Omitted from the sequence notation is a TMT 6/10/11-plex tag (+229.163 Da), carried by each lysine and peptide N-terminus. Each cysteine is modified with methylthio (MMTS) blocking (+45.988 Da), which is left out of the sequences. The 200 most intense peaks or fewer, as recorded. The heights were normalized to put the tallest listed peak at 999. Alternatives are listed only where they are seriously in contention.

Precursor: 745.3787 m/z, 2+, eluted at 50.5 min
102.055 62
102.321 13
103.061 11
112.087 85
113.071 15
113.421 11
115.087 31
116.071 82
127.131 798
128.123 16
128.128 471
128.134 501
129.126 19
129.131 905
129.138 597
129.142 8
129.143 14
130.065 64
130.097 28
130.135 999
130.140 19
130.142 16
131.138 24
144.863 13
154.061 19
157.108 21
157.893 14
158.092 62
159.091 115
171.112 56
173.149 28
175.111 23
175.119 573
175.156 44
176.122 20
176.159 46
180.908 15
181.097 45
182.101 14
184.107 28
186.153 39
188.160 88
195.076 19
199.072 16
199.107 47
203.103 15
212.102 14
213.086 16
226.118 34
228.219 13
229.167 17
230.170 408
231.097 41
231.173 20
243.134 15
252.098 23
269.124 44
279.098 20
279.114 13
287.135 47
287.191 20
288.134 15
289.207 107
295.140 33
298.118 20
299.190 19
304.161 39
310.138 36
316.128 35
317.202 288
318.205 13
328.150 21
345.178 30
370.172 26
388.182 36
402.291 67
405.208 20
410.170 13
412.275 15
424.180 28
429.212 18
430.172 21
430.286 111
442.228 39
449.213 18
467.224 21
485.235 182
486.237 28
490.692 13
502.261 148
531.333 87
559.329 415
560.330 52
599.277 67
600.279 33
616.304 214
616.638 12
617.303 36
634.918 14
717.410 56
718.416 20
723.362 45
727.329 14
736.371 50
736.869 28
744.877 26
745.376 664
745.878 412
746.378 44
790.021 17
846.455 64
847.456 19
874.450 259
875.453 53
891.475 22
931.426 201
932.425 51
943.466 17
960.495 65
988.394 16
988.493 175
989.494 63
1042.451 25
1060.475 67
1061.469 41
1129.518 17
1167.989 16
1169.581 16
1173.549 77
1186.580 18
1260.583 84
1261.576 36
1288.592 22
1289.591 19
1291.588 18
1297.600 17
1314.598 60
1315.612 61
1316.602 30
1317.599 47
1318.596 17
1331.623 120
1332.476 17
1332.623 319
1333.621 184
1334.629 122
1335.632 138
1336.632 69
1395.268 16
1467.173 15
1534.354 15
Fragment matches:
175.12: y(1)
304.16: y(2)
405.21: y(3)
502.26: y(4)
616.30: y(5)
931.43: y(7)
1060.48: y(8)
1173.55: y(9)
317.20: b(1)
430.29: b(2)
559.33: b(3)
874.45: b(5)
988.49: b(6)
157.11: y(1)-H2O
158.09: y(1)-NH3
287.14: y(2)-NH3
388.18: y(3)-NH3
485.24: y(4)-NH3
599.28: y(5)-NH3
1042.45: y(8)-H2O
412.28: b(2)-H2O
289.21: a(1)
402.29: a(2)
531.33: a(3)
846.46: a(5)
960.50: a(6)
736.37: prec-H2O++
745.38: prec++
171.11: PT-CO internal
181.10: PT-H2O internal
184.11: NP-CO internal
199.11: PT internal
203.10: TE-CO internal
212.10: NP internal
213.09: TE-H2O internal
231.10: TE internal
243.13: LE internal
288.13: EW-CO internal
298.12: EW-H2O internal
310.14: PTE-H2O internal
316.13: EW internal
328.15: PTE internal
429.21: LEW internal
430.17: WEN internal
102.06: Imm-E
112.09: Imm-R-NH3
159.09: Imm-W
230.17: whole tag
127.13: reporter ion
128.12: reporter ion
128.13: reporter ion
128.13: reporter ion
129.13: reporter ion
129.13: reporter ion
129.14: reporter ion
129.14: reporter ion
129.14: reporter ion
130.14: reporter ion
130.14: reporter ion
130.14: reporter ion
131.14: reporter ion
176.12: y(1) isotope
182.10: PT-H2O internal isotope
231.17: whole tag isotope
318.21: b(1) isotope
486.24: y(4)-NH3 isotope
560.33: b(3) isotope
600.28: y(5)-NH3 isotope
617.30: y(5) isotope
736.87: prec-H2O++ isotope
745.88: prec++ isotope
746.38: prec++ 2nd isotope
847.46: a(5) isotope
875.45: b(5) isotope
932.43: y(7) isotope
989.49: b(6) isotope
1061.47: y(8) isotope
Best hit: SLEWENPTER
Estimated confidence: 99%
Other possibilities: none found
Chemical formula: C62[13C]4H101N16[15N]O22
Calculated monoisotopic mass: 1488.7412 Da
Precursor mass error: +1.1 ppm
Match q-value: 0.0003
Protein: Glycogen debranching enzyme (AGL, P35574)
Residues: 87-96
Taxon: Oryctolagus cuniculus
Observed mass: 1488.743 Da
Order not fixed by the main ion series: W4-E5

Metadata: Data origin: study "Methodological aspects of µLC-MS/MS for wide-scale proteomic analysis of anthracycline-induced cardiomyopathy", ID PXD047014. Material from Oryctolagus cuniculus was analysed. Recorded for this sample: strain: New Zealand White; material: left ventricular myocardium; tmt channels: daunorubicin-treated and saline control, 3 animals each. Protease for the digest: trypsin. Run on Q Exactive, fragmented with HCD.